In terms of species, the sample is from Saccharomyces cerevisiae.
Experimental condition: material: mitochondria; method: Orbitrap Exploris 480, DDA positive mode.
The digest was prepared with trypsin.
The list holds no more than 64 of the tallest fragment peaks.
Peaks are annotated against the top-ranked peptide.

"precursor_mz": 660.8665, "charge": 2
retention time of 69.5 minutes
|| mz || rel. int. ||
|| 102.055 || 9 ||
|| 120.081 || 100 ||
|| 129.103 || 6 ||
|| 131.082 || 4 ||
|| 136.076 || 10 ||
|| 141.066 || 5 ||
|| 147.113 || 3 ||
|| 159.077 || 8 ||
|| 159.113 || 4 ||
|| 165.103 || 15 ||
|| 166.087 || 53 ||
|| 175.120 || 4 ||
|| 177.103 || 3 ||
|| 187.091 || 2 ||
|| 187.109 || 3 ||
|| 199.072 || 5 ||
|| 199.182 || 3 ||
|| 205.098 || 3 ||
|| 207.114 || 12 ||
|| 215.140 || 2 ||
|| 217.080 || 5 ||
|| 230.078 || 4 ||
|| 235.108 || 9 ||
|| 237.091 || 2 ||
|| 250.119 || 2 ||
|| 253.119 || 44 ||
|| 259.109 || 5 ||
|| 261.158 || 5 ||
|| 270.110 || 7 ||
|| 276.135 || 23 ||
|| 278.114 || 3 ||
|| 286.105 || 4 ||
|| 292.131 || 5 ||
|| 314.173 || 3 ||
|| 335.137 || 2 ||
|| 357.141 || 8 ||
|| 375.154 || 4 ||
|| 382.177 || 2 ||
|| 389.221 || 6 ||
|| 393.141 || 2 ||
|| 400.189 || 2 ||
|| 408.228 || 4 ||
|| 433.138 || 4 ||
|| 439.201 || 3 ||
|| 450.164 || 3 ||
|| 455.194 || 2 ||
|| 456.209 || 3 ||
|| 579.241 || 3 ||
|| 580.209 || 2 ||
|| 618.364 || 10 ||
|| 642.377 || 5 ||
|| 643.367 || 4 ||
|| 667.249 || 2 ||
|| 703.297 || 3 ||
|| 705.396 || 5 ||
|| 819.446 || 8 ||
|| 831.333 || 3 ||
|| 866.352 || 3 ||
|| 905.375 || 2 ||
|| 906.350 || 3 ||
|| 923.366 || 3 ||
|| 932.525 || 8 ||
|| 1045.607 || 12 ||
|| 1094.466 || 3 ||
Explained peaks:
| m/z | ion |
|---|---|
| 147.113 | y1 +K |
| 261.158 | y2 +N |
| 408.228 | y3 +F |
| 618.364 | y5 +PL |
| 705.396 | y6 +S |
| 819.446 | y7 +N |
| 932.525 | y8 +L |
| 1045.607 | y9 +L |
| 276.135 | b2 +FQ |
| 389.221 | b3 +L |
| 129.103 | y1-H2O |
| 259.109 | b2-NH3 |
| 120.081 | Imm-F |
Candidate: FQLLNSPLFNK
ID confidence: 99%
PTMs: none; Formula: C63H97N15O16; Calculated monoisotopic mass: 1319.7238 Da; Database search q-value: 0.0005; Taxon: Saccharomyces cerevisiae; Precursor neutral mass: 1319.718 Da; Specificity: one end was not made by the enzyme; Residues the ladder does not order: F1-Q2, P7-L8